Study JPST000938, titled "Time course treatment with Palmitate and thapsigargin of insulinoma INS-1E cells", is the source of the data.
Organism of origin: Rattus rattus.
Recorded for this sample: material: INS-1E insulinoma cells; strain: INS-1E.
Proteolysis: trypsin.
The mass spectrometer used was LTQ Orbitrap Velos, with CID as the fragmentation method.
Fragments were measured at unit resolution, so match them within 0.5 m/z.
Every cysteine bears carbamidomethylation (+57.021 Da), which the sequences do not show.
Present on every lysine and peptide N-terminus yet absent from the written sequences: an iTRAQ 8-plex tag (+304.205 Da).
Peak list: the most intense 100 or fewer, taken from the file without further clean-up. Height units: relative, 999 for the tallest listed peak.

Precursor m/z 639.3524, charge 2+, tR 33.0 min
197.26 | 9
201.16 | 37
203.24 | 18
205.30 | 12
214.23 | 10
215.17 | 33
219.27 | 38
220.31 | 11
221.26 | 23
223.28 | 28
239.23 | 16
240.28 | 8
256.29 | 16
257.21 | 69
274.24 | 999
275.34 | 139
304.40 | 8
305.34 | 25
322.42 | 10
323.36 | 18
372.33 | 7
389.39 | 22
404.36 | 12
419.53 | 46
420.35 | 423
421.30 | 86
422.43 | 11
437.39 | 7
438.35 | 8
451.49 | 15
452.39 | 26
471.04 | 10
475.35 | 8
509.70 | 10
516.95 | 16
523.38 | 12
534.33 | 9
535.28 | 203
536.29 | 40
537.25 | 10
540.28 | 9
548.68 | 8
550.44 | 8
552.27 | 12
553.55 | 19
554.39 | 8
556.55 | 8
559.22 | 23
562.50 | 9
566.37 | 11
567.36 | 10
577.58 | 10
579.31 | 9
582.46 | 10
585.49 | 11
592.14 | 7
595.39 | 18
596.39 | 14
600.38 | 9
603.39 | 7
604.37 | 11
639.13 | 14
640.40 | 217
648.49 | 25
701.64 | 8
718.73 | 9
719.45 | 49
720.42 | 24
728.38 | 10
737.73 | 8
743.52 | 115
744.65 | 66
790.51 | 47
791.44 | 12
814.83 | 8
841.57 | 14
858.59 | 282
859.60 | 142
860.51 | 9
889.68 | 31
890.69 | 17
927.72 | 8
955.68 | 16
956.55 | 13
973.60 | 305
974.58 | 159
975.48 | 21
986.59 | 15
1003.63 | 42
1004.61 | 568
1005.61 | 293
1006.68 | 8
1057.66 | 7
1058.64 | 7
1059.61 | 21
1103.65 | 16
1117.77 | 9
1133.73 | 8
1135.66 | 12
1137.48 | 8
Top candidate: N(deam)DLAAVDVR
Confidence: firm, 98%
Calculated monoisotopic mass: 1276.6930 Da; Precursor error: -2.1 ppm; Matched intensity: 65%; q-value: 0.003; Neutral mass: 1276.690 Da
Ion assignments:
y2-NH3 257.21
y2 274.24
y3 389.39
b1 420.35
b1 M+1 421.30
b2 535.28
b2 M+1 536.29
b3 648.49
b4 719.45
b4 M+1 720.42
y7 743.52
y7 M+1 744.65
b5 790.51
b5 M+1 791.44
y8 858.59
y8 M+1 859.60
b6 889.68
b6 M+1 890.69
b7 1004.61
b7 M+1 1005.61